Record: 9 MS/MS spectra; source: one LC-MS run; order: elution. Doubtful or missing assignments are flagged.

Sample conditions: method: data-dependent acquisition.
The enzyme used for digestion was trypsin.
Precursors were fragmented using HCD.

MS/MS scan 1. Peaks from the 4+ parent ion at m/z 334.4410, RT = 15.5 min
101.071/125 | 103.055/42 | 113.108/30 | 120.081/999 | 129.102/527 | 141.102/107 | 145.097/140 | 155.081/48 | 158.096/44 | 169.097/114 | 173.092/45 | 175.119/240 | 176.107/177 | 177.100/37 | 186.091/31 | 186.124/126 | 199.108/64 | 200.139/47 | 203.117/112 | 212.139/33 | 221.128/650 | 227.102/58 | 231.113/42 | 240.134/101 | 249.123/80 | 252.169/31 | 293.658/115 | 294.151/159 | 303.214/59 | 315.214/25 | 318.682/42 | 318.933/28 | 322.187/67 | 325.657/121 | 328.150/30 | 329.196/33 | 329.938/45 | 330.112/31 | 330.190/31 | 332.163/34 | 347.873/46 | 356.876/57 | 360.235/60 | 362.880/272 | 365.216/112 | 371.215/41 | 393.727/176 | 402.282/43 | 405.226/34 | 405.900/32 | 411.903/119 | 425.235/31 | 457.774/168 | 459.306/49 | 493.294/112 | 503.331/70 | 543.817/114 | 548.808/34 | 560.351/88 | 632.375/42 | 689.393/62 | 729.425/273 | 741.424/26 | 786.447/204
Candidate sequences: {"TFTAKPE[Carbamidomethyl]TVKR": "weak", "TFTAK[Carbamidomethyl]PETVKR": "very weak", "TFTAKPETVK[Carbamidomethyl]R": "very weak"}
Explained peaks (first sequence): 120.081 is imm F | 145.097 is internal TA-CO | 155.081 is internal TA-H2O | 173.092 is internal TA | 175.119 is y1 | 200.139 is internal AK | 221.128 is a2 | 231.113 is b2-H2O | 249.123 is b2 | 252.169 is y4++ | 303.214 is y2 | 329.196 is y8+++ | 329.938 is precursor-H2O++++ | 330.190 is precursor-H2O++++ 13C | 332.163 is b3-H2O | 362.880 is y9+++ | 393.727 is y6++ | 402.282 is y3 | 411.903 is y10+++ | 457.774 is y7++ | 493.294 is y8++ | 503.331 is y4 | 543.817 is y9++ | 689.393 is y5 | 786.447 is y6

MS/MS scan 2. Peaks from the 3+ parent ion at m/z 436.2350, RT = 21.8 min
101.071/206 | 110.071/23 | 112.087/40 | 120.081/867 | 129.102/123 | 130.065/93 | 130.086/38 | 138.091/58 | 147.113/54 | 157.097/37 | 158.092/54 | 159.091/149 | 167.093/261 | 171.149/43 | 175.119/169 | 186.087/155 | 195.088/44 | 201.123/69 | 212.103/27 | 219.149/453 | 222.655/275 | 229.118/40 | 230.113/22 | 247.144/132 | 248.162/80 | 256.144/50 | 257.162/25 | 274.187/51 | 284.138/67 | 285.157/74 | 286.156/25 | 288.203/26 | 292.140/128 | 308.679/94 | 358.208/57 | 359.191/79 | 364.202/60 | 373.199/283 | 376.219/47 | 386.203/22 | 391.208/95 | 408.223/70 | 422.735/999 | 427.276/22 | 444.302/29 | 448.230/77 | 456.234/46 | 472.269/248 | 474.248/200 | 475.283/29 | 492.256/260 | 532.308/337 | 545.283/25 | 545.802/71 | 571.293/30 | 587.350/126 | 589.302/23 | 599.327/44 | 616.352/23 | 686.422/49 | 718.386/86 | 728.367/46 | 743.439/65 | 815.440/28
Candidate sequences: {"H[Carbamidomethyl]PVTPWGVQTK": "weak", "[Carbamidomethyl]-HPVTPWGVQTK": "very weak"}
Explained peaks (first sequence): 101.071 is imm Q | 110.071 is imm H | 129.102 is y1-H2O | 130.086 is y1-NH3 | 147.113 is y1 | 159.091 is imm W | 167.093 is a1 | 248.162 is y2 | 285.157 is internal GVQ | 286.156 is b5-H2O++ | 292.140 is b2 | 358.208 is y3-H2O | 359.191 is y3-NH3 | 373.199 is b3-H2O | 376.219 is y3 | 386.203 is internal GVQT | 391.208 is b3 | 408.223 is y7++ | 474.248 is b4-H2O | 475.283 is y4 | 492.256 is b4 | 532.308 is y5 | 571.293 is b5-H2O | 718.386 is y6 | 815.440 is y7

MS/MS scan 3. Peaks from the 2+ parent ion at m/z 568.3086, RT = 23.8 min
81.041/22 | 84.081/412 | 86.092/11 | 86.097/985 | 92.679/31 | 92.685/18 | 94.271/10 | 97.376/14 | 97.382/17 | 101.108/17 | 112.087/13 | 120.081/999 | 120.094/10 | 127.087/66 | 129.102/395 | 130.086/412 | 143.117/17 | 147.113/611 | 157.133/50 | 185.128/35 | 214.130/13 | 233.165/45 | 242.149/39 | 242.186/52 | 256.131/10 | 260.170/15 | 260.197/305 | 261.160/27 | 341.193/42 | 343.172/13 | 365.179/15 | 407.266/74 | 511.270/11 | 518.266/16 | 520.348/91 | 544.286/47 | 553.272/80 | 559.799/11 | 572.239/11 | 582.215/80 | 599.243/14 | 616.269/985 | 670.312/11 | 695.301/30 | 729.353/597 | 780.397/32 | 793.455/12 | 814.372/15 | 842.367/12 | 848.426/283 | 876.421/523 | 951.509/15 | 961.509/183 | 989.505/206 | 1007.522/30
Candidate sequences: {"[Carbamidomethyl]-REGTDLFLK": "weak", "RE[Carbamidomethyl]GTDLFLK": "very weak", "REGTD[Carbamidomethyl]LFLK": "very weak"}
Explained peaks (first sequence): 84.081 is imm K-NH3 | 86.097 is imm L/I | 101.108 is imm K | 112.087 is imm R-NH3 | 120.081 is imm F | 129.102 is y1-H2O | 130.086 is y1-NH3 | 147.113 is y1 | 214.130 is b1 | 233.165 is internal LF-CO | 242.186 is y2-H2O | 260.197 is y2 | 261.160 is internal LF | 343.172 is b2 | 365.179 is b6++ | 407.266 is y3 | 520.348 is y4 | 559.799 is precursor-NH3++ | 599.243 is b5-NH3 | 616.269 is b5 | 729.353 is b6 | 848.426 is a7 | 876.421 is b7 | 961.509 is a8 | 989.505 is b8

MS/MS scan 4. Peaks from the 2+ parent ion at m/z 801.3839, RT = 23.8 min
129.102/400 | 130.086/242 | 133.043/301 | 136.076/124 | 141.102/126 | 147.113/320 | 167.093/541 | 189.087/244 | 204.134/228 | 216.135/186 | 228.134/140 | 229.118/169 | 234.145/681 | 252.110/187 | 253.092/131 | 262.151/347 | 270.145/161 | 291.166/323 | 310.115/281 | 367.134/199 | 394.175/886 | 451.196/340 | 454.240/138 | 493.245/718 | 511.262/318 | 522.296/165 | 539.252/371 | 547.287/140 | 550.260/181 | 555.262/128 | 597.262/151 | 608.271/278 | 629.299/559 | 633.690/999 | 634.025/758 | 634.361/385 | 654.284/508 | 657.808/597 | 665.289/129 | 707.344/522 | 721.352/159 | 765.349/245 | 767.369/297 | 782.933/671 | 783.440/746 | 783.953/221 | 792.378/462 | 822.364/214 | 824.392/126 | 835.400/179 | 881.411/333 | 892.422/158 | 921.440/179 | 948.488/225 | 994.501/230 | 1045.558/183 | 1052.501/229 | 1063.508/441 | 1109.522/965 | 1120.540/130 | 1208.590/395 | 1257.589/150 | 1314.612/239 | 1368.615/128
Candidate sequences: {"STVGH[Carbamidomethyl]DLNLDVC[Carbamidomethyl]SK": "moderate"}
Explained peaks: 129.102 is y1-H2O | 130.086 is y1-NH3 | 133.043 is imm C(cam) | 147.113 is y1 | 189.087 is b2 | 216.135 is y2-H2O | 228.134 is internal LN | 229.118 is internal DL | 234.145 is y2 | 252.110 is internal GH[Carbamidomethyl] | 270.145 is b3-H2O | 310.115 is internal H[Carbamidomethyl]D | 367.134 is internal GH[Carbamidomethyl]D | 394.175 is y3 | 493.245 is y4 | 511.262 is a5 | 539.252 is b5 | 555.262 is b10++ | 608.271 is y5 | 629.299 is y10++ | 654.284 is b6 | 657.808 is y11++ | 707.344 is y12++ | 721.352 is y6 | 767.369 is b7 | 792.378 is precursor-H2O++ | 835.400 is y7 | 881.411 is b8 | 948.488 is y8 | 994.501 is b9 | 1063.508 is y9 | 1109.522 is b10 | 1208.590 is b11 | 1257.589 is y10 | 1314.612 is y11 | 1368.615 is b12

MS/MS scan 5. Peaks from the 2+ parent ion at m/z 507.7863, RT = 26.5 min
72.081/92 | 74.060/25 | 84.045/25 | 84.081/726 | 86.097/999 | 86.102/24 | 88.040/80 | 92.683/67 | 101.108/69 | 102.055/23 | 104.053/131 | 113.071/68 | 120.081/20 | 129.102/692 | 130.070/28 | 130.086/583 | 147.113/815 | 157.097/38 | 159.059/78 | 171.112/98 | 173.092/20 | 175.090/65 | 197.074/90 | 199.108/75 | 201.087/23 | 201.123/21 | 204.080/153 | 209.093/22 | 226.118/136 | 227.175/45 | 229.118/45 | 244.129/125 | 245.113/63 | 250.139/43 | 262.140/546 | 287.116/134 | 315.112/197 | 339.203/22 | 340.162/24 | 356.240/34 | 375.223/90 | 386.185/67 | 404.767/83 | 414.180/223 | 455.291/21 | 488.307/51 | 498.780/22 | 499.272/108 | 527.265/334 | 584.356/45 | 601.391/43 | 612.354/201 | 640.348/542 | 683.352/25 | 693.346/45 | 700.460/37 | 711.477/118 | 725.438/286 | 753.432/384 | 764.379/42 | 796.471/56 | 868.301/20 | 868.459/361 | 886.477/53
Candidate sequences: no peptide assigned

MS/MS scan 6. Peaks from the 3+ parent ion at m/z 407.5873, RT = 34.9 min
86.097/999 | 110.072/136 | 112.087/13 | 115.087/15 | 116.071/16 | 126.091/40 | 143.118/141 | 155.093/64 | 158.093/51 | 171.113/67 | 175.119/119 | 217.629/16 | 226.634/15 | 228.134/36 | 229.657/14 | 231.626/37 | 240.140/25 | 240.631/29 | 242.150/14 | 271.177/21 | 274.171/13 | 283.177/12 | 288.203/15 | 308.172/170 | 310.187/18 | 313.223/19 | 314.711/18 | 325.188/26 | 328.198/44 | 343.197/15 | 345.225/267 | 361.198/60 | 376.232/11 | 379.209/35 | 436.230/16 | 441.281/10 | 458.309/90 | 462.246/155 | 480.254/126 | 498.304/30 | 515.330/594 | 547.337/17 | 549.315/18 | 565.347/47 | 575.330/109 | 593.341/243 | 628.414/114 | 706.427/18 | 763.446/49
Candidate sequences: {"HK[Acetyl]ATLLGLGLR": "strong"}
Molecular formula: C55H97N17O14
Explained peaks: 86.097 is imm L/I | 110.072 is imm H | 112.087 is imm R-NH3 | 126.091 is imm K(ac)-NH3 | 143.118 is imm K(ac) | 158.093 is y1-NH3 | 171.113 is internal LG | 175.119 is y1 | 228.134 is internal GLG | 229.657 is y4++ | 231.626 is b4-H2O++ | 240.631 is b4++ | 242.150 is internal K[Acetyl]A | 271.177 is y2-NH3 | 288.203 is y2 | 308.172 is b2 | 314.711 is y6++ | 325.188 is internal K[Acetyl]AT-H2O | 328.198 is y3-NH3 | 343.197 is internal K[Acetyl]AT | 345.225 is y3 | 361.198 is b3-H2O | 379.209 is b3 | 441.281 is y4-NH3 | 458.309 is y4 | 462.246 is b4-H2O | 480.254 is b4 | 498.304 is y5-NH3 | 515.330 is y5 | 565.347 is a5 | 575.330 is b5-H2O | 593.341 is b5 | 628.414 is y6 | 706.427 is b6 | 763.446 is b7

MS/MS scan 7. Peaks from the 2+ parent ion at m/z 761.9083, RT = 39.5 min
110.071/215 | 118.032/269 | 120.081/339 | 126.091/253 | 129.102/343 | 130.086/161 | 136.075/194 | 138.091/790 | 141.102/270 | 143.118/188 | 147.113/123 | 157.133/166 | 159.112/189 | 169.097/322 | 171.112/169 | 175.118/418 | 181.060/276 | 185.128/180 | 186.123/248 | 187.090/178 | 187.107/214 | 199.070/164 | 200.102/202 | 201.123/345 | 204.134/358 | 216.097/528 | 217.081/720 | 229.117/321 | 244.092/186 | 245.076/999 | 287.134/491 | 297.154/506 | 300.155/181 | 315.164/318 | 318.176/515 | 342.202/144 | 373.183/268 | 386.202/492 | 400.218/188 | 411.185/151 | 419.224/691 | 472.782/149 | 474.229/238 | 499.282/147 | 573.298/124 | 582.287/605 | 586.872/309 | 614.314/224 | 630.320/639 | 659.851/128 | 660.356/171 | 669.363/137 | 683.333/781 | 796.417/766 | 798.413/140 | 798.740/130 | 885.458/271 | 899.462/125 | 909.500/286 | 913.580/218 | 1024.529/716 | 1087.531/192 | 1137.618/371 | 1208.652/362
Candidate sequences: not identified

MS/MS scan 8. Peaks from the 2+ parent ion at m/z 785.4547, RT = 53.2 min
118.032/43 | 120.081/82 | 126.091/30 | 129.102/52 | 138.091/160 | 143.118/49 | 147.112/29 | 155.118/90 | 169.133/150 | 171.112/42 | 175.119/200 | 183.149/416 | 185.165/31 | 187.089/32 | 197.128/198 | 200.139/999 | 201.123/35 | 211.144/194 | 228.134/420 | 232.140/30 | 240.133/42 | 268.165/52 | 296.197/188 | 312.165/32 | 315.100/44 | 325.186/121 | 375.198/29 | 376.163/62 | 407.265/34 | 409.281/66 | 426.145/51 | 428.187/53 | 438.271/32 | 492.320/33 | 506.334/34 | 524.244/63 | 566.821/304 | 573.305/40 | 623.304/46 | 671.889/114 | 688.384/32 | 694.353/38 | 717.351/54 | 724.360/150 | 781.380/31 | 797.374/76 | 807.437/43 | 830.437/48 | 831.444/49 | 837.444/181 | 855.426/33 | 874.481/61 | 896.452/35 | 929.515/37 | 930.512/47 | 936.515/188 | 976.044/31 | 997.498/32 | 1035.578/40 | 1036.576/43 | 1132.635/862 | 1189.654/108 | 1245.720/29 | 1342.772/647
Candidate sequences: {"[Carbamidomethyl]-GLPIPVVITVYADR": "moderate"}
Explained peaks: 169.133 is internal PV-CO | 175.119 is y1 | 183.149 is internal LP-CO | 197.128 is internal PV | 200.139 is a2 | 201.123 is internal TV | 211.144 is internal LP | 228.134 is b2 | 296.197 is internal PVV | 325.186 is b3 | 407.265 is internal PIPV | 409.281 is internal IPVV | 438.271 is b4 | 506.334 is internal PIPVV | 524.244 is y4 | 566.821 is y10++ | 671.889 is y12++ | 724.360 is y6 | 837.444 is y7 | 936.515 is y8 | 1035.578 is y9 | 1036.576 is y9 13C | 1132.635 is y10 | 1245.720 is y11 | 1342.772 is y12

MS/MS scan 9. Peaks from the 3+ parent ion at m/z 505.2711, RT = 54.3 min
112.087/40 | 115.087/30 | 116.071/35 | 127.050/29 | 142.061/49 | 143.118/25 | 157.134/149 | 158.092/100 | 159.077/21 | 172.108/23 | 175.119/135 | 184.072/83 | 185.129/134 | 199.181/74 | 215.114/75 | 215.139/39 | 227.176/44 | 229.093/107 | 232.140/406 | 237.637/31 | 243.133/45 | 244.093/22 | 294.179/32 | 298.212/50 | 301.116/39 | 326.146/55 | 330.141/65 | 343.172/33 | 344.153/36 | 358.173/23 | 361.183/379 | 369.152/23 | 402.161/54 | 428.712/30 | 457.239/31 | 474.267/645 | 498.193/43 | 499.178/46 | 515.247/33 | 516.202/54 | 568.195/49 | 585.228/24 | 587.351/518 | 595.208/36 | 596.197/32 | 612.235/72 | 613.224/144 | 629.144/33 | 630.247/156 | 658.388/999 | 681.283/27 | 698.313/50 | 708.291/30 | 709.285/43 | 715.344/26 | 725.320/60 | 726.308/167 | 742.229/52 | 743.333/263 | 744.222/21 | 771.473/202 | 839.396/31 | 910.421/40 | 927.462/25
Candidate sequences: {"[Carbamidomethyl]-GNTGENLLALLEGR": "moderate"}
Explained peaks: 112.087 is imm R-NH3 | 157.134 is internal LA-CO | 158.092 is y1-NH3 | 159.077 is internal TG | 175.119 is y1 | 185.129 is internal LA | 199.181 is internal LL-CO | 215.114 is y2-NH3 | 215.139 is internal LE-CO | 227.176 is internal LL | 229.093 is b2 | 232.140 is y2 | 237.637 is y4++ | 243.133 is internal LE | 244.093 is internal EN | 294.179 is y5++ | 298.212 is internal LLA | 301.116 is internal GEN | 330.141 is b3 | 343.172 is y3-H2O | 344.153 is y3-NH3 | 361.183 is y3 | 369.152 is b4-H2O | 402.161 is internal NTGE | 457.239 is y4-NH3 | 474.267 is y4 | 498.193 is b5-H2O | 499.178 is b5-NH3 | 516.202 is b5 | 587.351 is y5 | 612.235 is b6-H2O | 613.224 is b6-NH3 | 630.247 is b6 | 658.388 is y6 | 725.320 is b7-H2O | 726.308 is b7-NH3 | 743.333 is b7 | 771.473 is y7 | 839.396 is b8-NH3 | 910.421 is b9-NH3 | 927.462 is b9